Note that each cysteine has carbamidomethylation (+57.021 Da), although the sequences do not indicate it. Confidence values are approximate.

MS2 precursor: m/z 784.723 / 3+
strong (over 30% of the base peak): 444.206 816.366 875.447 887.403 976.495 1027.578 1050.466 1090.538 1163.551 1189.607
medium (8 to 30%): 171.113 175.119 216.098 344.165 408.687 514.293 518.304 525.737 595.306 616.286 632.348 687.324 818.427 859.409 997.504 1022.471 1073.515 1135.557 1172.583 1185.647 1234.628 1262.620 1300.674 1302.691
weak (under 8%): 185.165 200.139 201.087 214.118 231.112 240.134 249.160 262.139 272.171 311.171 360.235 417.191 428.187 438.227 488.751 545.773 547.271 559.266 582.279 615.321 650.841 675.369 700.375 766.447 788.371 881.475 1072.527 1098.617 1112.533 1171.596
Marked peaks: b(9) (887.403); b(10) (1050.466); y(10) (1090.538); y(11) (1189.607); b(8) (816.366); y(8) (875.447); b(11) (1163.551); b(9)²⁺ (444.206); y(9) (976.495); b(8)²⁺ (408.687); y(1) (175.119); a(10) (1022.471); y(10)-NH3 (1073.515); y(6) (632.348); b(7) (687.324); a(11) (1135.557); y(11)-NH3 (1172.583); y(7) (818.427); y(5) (518.304); y(12) (1302.691); b(12) (1262.620); b(6) (616.286); b(10)²⁺ (525.737); int NT (216.098); b(7)²⁺ (344.165); a(9) (859.409); a(12) (1234.628); y(11)²⁺ (595.306); y(10)²⁺ (545.773); y(9)²⁺ (488.751); y(10)-H2O (1072.527); b(5) (559.266); int VN (214.118); y(6)-NH3 (615.321); int EA (201.087); y(8)²⁺ (438.227); y(3) (360.235); a(8) (788.371); y(11)-H2O (1171.596); b(3) (417.191); b(11)²⁺ (582.279)
Hits: {"RMEAAGAEAYIVNTGWNGTGKR": "confident"}
Calculated monoisotopic mass: 2351.1441 Da | Intensity explained: 81% | Bond coverage: 16 of 21 | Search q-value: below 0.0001 | From protein: Phosphoenolpyruvate carboxykinase (ATP) (pckA, B6EGP7) | Position in protein: 428-449 | Taxon: Aliivibrio salmonicida | Stretches of unproven order: R1-E3, G18-T19, G20-K21
Further peaks fit a co-eluting peptide: GLVDSAPAALKEGVDK, charge 2, m/z 785.43; its peaks: b(2) (171.113); y(2) (262.139); y(5) (547.271); y(6) (675.369); y(10) (1027.578); y(11) (1098.617); y(12) (1185.647); y(13) (1300.674)

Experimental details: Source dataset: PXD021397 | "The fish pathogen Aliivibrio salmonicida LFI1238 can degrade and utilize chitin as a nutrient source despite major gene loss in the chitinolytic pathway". Source species: Aliivibrio salmonicida LFI1238. Conditions of this sample: strain: LFI1238; medium: minimal medium with 1% beta-chitin as sole carbon source; time: mid-exponential phase. The digestion used trypsin. Note that the data were acquired on Q Exactive with HCD fragmentation.